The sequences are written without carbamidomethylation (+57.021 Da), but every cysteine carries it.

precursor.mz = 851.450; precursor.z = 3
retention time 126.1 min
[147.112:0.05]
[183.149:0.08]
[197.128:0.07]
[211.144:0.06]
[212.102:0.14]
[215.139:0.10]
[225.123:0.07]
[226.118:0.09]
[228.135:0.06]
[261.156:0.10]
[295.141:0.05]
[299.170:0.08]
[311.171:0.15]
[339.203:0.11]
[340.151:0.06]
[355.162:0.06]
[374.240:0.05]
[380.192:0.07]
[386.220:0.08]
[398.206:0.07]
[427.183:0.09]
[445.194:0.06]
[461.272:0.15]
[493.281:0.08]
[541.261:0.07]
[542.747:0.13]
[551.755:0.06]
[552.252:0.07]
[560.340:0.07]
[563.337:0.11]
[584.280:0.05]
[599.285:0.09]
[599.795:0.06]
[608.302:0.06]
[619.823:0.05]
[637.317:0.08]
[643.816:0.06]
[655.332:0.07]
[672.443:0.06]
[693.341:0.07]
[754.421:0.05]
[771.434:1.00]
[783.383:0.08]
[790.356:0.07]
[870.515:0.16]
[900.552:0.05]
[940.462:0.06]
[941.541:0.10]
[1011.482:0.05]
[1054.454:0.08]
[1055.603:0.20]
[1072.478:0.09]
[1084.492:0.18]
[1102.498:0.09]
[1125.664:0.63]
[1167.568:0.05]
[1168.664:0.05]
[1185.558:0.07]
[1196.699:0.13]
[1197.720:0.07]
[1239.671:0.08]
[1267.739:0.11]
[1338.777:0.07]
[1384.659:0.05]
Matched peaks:
- 147.11: y1 +K
- 261.16: y2 +N
- 374.24: y3 +I
- 461.27: y4 +S
- 560.34: y5 +V
- 771.43: y7 +PN
- 386.22: y7++
- 870.52: y8 +V
- 941.54: y9 +A
- 1168.66: y11 +LN
- 445.19: b4
- 655.33: b6 +PI
- 783.38: b7 +Q
- 1072.48: b10 +SDS
- 1185.56: b11 +I
- 1384.66: b13 +QA
- 754.42: y7-NH3
- 225.12: b2-H2O
- 340.15: b3-H2O
- 427.18: b4-H2O
- 637.32: b6-H2O
- 1054.45: b10-H2O
- 1167.57: b11-H2O
- 215.14: a2
- 183.15: int(PI-CO)
- 197.13: int(VP)
- 211.14: int(PI)
- 212.10: int(PN)
- 228.14: int(LN)
- 299.17: int(ALN)
- 311.17: int(VPN)
- 339.20: int(PIQ)
- 398.21: int(PNVS)
- 541.26: int(PIQSD)
Best candidate: ELDSPIQSDSIQALNAVPNVSINK
ID confidence: probable
Modified residues: none | Calculated mass: 2551.3130 Da | Share of listed intensity explained: 55% | Bonds covered: 14 of 23 | Protein's organism: Bdellovibrio bacteriovorus | Observed mass: 2551.328 Da

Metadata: Recorded for this sample: organism: Bdellovibrio bacteriovorus; material: cells; extract: whole cell extract; method: Q Exactive, HCD, 120 min gradient. The enzyme used for digestion was trypsin. Method used for fragmentation: HCD.